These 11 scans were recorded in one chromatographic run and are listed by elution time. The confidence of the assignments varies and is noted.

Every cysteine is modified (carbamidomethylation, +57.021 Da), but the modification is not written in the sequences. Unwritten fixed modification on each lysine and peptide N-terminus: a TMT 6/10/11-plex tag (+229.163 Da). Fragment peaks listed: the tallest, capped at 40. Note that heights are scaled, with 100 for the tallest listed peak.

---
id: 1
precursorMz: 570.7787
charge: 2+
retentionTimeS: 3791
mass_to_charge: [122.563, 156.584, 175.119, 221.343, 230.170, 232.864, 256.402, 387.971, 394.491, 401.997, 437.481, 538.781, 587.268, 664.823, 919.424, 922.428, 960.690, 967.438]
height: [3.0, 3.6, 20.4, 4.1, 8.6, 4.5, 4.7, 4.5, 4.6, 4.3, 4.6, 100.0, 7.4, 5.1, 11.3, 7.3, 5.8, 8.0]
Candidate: unknown

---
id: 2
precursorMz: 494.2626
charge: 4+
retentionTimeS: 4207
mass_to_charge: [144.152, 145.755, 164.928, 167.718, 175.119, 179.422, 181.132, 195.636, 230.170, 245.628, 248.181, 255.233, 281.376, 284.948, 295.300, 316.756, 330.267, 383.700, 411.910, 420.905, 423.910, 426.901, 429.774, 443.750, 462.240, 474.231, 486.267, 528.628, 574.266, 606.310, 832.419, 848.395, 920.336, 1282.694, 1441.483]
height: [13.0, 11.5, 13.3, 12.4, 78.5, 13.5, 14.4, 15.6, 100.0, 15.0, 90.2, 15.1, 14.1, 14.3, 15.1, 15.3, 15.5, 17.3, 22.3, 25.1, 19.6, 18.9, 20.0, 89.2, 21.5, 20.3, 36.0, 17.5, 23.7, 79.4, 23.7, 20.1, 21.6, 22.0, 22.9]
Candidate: unknown

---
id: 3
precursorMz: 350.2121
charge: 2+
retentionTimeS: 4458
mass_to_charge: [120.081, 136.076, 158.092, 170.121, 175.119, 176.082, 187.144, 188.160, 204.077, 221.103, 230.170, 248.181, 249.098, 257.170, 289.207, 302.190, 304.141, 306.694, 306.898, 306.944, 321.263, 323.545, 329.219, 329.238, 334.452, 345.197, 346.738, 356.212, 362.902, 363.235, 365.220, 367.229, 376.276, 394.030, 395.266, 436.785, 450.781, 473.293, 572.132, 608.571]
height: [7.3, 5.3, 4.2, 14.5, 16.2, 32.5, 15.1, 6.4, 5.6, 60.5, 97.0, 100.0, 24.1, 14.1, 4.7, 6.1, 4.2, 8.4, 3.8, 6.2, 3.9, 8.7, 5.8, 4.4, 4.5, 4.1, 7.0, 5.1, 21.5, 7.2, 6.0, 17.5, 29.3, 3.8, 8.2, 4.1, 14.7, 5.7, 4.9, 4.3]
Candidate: no reliable match

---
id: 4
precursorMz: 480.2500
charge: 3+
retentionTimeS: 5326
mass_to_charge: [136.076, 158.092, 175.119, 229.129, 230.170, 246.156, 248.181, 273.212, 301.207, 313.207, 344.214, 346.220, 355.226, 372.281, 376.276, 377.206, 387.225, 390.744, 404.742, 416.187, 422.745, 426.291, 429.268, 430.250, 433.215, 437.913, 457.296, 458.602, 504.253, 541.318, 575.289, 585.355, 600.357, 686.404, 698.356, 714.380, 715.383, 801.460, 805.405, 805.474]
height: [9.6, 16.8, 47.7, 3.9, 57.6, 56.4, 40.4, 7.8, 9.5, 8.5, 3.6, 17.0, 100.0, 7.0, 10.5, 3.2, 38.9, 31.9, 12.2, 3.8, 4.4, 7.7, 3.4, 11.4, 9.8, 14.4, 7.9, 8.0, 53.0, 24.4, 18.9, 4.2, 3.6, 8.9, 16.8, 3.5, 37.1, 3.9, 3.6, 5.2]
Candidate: no reliable match

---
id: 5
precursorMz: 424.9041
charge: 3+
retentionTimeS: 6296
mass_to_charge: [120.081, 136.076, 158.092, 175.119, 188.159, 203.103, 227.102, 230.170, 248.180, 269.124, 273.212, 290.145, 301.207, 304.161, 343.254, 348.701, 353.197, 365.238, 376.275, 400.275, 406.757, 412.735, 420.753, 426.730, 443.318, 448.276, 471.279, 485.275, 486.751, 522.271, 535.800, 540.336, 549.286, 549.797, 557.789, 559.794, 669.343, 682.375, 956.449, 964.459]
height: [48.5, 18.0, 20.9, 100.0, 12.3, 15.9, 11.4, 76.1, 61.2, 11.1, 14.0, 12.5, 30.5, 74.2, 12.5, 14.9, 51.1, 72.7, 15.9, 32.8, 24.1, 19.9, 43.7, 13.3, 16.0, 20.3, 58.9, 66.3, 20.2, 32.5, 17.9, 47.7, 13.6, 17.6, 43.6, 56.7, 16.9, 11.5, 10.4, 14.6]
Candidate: unidentified

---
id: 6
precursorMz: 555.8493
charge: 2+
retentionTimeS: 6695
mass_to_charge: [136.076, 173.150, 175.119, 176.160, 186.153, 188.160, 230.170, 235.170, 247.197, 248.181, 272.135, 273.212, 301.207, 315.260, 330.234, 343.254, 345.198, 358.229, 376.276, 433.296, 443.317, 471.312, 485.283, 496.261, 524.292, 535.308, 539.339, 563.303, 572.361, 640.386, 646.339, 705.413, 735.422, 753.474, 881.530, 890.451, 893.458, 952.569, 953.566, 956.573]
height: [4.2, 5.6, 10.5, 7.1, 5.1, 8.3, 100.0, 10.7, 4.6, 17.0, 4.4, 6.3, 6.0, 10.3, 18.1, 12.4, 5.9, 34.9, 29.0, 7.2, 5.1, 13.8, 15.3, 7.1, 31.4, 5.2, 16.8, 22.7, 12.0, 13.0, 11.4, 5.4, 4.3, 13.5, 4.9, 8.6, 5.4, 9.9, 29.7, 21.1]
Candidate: no confident match

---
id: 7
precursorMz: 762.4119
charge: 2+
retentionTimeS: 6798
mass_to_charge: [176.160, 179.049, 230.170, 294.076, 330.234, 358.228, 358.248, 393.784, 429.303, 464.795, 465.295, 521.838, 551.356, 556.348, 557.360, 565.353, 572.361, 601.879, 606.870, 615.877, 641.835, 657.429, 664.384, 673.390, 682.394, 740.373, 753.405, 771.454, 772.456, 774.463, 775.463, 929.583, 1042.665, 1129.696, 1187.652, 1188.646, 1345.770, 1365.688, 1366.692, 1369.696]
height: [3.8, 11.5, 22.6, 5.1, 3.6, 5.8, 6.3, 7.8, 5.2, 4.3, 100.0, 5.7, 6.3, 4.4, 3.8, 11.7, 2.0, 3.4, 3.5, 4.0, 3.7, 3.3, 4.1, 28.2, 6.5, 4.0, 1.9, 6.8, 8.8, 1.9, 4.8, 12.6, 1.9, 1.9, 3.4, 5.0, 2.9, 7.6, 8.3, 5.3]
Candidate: QKVDLSTDC, 85%
Mods: only the fixed ones; Theoretical neutral mass: 1522.8067 Da; Error: +1.7 ppm; Matched intensity: 68%; Source protein: Integrin beta-6 (ITGB6, P18564); Protein's organism: Homo sapiens
Peaks accounted for:
ion	m/z
y1	179.049
tag ion	230.170
y2	294.076
a1	330.234
b1	358.228
b4^2	465.295
b5^2	521.838
b6-H2O^2	556.348
b6^2	565.353
internal KVD	572.361
b7-H2O^2	606.870
b7^2	615.877
b8-H2O^2	664.384
b8^2	673.390
p-H2O^2	753.405
b4	929.583
b5	1042.665
b6	1129.696
b8	1345.770

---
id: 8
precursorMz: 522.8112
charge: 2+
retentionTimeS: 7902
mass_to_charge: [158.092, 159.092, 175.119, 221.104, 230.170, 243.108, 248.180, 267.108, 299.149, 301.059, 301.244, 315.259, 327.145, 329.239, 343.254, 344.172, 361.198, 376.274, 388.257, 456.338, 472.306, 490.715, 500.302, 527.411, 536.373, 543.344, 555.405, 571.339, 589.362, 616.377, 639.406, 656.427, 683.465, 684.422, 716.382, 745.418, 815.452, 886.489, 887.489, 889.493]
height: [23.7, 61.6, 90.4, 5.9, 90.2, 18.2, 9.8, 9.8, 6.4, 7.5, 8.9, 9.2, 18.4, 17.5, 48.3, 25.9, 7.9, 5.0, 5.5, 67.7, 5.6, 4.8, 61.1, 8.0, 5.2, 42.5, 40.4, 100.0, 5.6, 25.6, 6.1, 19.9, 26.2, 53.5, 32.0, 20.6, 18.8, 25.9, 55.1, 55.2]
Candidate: VGNALWR, 65%
Peaks accounted for:
ion	m/z
y1-NH3	158.092
Imm-W	159.092
y1	175.119
tag ion	230.170
internal GNA	243.108
a1	301.244
b1	329.239
y2-NH3	344.172
y2	361.198
a3	472.306
b3	500.302
a4	543.344
b4	571.339
a5	656.427
b5	684.422
y6	716.382
Probable second peptide in the scan: LLVQHEINTLR/3 at m/z 522.32, with b2 456.338, b3 555.405, y5 616.377, b4 683.465, y6 745.418

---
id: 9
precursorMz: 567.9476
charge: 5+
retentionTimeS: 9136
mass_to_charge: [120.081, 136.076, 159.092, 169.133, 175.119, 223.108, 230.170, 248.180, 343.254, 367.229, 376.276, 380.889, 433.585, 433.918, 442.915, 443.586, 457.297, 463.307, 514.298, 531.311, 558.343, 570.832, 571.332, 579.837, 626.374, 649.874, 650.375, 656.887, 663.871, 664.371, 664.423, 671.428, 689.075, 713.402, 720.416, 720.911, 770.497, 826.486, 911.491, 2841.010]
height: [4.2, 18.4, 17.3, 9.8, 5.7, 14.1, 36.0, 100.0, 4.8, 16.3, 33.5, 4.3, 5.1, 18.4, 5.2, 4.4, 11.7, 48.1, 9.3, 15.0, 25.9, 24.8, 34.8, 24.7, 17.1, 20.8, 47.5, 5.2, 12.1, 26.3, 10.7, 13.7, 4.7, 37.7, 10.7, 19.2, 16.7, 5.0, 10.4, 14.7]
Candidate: unidentified

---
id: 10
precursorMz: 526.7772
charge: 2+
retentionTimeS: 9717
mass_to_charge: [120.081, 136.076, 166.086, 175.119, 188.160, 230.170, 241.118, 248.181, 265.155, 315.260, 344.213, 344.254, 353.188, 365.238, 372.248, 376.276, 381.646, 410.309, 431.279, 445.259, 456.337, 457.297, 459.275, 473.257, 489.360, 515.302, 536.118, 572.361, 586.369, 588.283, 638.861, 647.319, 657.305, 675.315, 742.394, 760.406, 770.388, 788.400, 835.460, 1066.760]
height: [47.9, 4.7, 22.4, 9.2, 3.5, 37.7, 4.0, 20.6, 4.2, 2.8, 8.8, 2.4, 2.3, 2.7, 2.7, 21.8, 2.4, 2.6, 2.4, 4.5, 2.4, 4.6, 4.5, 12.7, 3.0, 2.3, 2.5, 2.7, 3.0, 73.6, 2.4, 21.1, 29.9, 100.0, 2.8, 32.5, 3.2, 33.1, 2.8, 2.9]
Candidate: NEDSLVF, 45%
Peaks accounted for:
ion	m/z
Imm-F	120.081
y1	166.086
tag ion	230.170
y2	265.155
b1	344.213
a2	445.259
b2	473.257
b3	588.283
a4	647.319
b4-H2O	657.305
b4	675.315
a5	760.406
b5-H2O	770.388
b5	788.400

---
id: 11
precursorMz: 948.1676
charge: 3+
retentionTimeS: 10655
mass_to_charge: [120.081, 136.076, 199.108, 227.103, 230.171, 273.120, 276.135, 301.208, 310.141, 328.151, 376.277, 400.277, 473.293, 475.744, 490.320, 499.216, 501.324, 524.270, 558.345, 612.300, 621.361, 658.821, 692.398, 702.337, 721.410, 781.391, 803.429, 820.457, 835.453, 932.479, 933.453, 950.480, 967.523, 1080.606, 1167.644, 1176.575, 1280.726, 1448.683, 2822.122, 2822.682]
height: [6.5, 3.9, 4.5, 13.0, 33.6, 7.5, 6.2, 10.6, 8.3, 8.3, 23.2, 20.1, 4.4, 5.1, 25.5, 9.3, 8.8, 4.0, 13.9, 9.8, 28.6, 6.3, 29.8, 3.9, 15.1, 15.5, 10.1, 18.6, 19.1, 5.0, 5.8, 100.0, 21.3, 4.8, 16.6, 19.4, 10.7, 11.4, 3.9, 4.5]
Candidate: no peptide assigned

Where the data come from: The sample was taken from Homo sapiens. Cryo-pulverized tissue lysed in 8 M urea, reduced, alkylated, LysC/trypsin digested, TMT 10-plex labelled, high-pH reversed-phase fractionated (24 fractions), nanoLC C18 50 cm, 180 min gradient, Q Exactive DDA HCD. Conditions of this sample: material: lung tissue; clinical group: never-smoker lung adenocarcinoma without EGFR or ALK alteration; extract: tryptic peptides, high-pH reversed-phase fraction, global proteome; fraction: 15. Proteins were subjected to digestion with trypsin. Mass spectrometer Q Exactive, fragmentation HCD.